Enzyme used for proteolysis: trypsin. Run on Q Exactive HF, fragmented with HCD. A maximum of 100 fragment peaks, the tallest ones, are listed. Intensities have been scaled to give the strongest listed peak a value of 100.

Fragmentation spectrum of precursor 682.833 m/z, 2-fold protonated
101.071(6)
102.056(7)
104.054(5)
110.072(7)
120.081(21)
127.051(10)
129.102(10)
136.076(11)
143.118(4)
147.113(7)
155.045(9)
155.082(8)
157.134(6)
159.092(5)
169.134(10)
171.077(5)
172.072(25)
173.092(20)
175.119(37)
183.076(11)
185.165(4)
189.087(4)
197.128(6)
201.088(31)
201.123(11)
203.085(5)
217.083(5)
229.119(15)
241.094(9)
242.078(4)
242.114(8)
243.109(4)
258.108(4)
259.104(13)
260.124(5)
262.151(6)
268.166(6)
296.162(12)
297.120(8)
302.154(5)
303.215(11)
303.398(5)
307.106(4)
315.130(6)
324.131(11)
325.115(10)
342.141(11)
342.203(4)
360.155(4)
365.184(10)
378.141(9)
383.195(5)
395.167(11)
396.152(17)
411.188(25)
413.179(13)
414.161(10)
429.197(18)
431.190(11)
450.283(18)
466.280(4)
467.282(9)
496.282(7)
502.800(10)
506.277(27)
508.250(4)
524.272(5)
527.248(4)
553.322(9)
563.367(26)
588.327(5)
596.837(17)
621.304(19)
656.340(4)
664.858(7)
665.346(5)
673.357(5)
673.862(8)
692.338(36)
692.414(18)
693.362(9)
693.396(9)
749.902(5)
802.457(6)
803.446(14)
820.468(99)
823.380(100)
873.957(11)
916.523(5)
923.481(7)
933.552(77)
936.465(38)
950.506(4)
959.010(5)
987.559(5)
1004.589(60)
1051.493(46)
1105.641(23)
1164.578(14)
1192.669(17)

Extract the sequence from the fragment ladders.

Precursor record: m/z 682.833 | charge 2+ | neutral mass 1363.651 Da.

y series | from C-terminus | start H2O + H+ (19.018):
y1 175.119: +156.101 = R
y2 262.151: +87.032 = S
y4 506.277: +244.126 = possibly F + P, or L/I + M (order not shown)
y5 621.304: +115.027 = D
y6 692.338: +71.034 = A
y7 823.380: +131.042 = M
y8 936.465: +113.085 = L/I
y9 1051.493: +115.028 = D
y10 1164.578: +113.085 = L/I
MH+ - last y ion: 200.08 = possibly A + E (order not shown)

Beginning at a proton (1.007), read the b ions from the N-terminus:
b2 201.088: +200.081 = possibly A + E (order not shown)
b4 429.197: +228.109 = possibly D + L/I, or E + V, or M + P (order not shown)

These singly charged ions give only part of the sequence: [gap 200.081]LDLMAD[gap 244.126]SR. L = Leu or Ile.

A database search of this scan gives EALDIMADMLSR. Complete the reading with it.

Gap 200.081 -> EA (200.080)
Gap 244.126 -> ML (244.125)
Peptide mass: 1363.648 Da (calculated).

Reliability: confident, 99%
Annotated peaks: 102.056 a1, 104.054 immonium M, 173.092 a2, 175.119 y1, 183.076 b2-H2O, 201.088 b2, 262.151 y2, 296.162 b3-H2O, 342.203 int. LDI, 411.188 b4-H2O, 429.197 b4, 506.277 y4, 524.272 b5-H2O, 621.304 y5, 692.338 y6, 823.380 y7, 936.465 y8, 1051.493 y9, 1164.578 y10